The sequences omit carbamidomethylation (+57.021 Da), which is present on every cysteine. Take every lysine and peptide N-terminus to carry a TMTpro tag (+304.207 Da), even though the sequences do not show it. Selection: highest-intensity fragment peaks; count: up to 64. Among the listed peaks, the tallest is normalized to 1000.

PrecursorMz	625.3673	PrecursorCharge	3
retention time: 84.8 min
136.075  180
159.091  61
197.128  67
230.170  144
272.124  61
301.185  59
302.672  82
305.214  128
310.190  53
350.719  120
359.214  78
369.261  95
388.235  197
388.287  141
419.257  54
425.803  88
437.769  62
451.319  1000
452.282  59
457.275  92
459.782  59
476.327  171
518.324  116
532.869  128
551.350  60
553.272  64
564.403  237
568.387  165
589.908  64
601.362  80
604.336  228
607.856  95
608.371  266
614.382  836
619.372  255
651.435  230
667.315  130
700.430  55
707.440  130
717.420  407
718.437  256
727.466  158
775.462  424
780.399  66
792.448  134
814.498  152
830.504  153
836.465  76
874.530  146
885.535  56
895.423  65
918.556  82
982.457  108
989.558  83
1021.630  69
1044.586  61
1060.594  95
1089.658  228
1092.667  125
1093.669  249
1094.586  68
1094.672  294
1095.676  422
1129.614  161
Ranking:
1. QNGIITEYSIK: near certain, 98%
Modified residues: only the fixed ones; Chemical formula: C72[13C]14H142N16[15N]4O25; Mass error: -0.3 ppm; Matched intensity: 28%; Bonds covered: 7 of 10; Neutral mass: 1873.080 Da; Order not shown by the fragments: Q1-G3, T6-E7
What each peak is: 451.32 y1 | 564.40 y2 | 651.44 y3 | 814.50 y4 | 1044.59 y6 | 604.34 b3 | 717.42 b4 | 830.50 b5 | 1060.59 b7 | 136.08 imm(Y) | 305.21 intact tag

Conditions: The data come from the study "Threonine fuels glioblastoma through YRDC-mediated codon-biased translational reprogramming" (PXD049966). Organism(s): Homo sapiens. Cell pellets lysed in NP-40 buffer with protease and phosphatase inhibitors; 50 µg protein trypsin-digested, TMTpro labelled, fractionated, and analysed on an Orbitrap Fusion Lumos with MS2 acquisition. Recorded for this sample: strain: GSC456; material: glioblastoma stem cells; health: glioblastoma; fraction: 04. Proteins were cut into peptides with trypsin. Which instrument and fragmentation? Orbitrap Fusion Lumos and HCD.